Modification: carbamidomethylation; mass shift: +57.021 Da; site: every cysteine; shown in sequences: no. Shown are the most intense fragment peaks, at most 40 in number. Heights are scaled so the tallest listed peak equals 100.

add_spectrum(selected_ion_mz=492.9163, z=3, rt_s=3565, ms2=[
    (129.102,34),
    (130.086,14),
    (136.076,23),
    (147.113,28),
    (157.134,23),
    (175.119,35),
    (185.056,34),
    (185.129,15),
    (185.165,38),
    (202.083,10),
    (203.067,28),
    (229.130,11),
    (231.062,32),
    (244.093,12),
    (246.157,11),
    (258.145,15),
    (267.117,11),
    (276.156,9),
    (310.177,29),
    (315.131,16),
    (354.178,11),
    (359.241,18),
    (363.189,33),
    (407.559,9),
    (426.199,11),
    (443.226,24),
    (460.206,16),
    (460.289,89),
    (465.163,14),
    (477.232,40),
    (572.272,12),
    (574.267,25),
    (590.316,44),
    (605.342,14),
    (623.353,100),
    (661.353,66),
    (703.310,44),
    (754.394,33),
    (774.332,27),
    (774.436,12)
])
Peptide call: KNEAMEIALNSEK, almost certain, 99%
Modified residues: none
Elemental formula: C61H105N17O23S
Calculated monoisotopic mass: 1475.7290 Da
Observed mass: 1475.727 Da
Residues the ladder does not order: K1-A4
Explained peaks:
129.102	y1-H2O
130.086	y1-NH3
147.113	y1
258.145	y2-H2O
276.156	y2
315.131	int. NEA
354.178	b3-H2O
363.189	y3
426.199	b4-NH3
443.226	b4
460.206	y4-NH3
477.232	y4
574.267	b5
590.316	y5
661.353	y6
703.310	b6
774.436	y7

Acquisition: Sample source (organism): Fusobacterium nucleatum subsp. nucleatum ATCC 23726. Recorded for this sample: strain: ATCC 23726; material: cells; genome: NZ_CP028109.1. The digesting enzyme was trypsin. Data were collected with HCD fragmentation on Orbitrap Fusion.